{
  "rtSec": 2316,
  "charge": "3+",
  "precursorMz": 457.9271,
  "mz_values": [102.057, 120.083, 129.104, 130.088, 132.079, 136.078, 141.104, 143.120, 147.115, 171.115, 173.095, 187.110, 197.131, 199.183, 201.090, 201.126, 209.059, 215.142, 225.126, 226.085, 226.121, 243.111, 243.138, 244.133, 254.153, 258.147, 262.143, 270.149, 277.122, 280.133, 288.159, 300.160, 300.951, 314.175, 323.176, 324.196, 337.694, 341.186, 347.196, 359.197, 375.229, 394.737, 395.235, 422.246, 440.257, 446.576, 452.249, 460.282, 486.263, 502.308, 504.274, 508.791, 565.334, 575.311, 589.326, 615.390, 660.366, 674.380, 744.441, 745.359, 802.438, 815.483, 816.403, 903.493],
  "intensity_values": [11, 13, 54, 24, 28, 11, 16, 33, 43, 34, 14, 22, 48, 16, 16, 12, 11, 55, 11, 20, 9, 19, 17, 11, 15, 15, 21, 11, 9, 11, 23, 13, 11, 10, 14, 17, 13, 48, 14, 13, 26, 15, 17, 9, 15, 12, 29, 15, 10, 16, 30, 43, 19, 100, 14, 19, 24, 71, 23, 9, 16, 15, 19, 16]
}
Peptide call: NQLLDKAELAEK
Assignment confidence: almost certain
Molecular formula: C59H102N16O21 | Intensity explained: 28% | Backbone bonds with an ion: 9 of 11 | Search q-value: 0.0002 | Organism: Carnobacterium maltaromaticum
Matched peaks:
  102.057 imm. E
  129.104 y1-H2O
  130.088 y1-NH3
  147.115 y1
  226.085 b2-NH3
  243.111 b2
  258.147 y2-H2O
  314.175 int(AEL)
  347.196 y3
  394.737 y7 2+
  452.249 y8 2+
  460.282 y4
  508.791 y9 2+
  565.334 y10 2+
  589.326 y5
  660.366 y6
  903.493 y8

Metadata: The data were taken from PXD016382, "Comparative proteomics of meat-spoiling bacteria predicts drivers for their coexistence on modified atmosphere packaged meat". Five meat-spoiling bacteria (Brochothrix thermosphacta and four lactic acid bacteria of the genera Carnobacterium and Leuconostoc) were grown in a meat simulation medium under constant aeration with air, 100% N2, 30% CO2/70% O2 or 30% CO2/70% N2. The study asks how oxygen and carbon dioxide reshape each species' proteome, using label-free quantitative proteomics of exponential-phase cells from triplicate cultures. Recorded for this sample: material: bacterial cells; medium: meat simulation medium; time: exponential growth phase. The proteins were cleaved with trypsin. Measured on Q Exactive HF-X (HCD).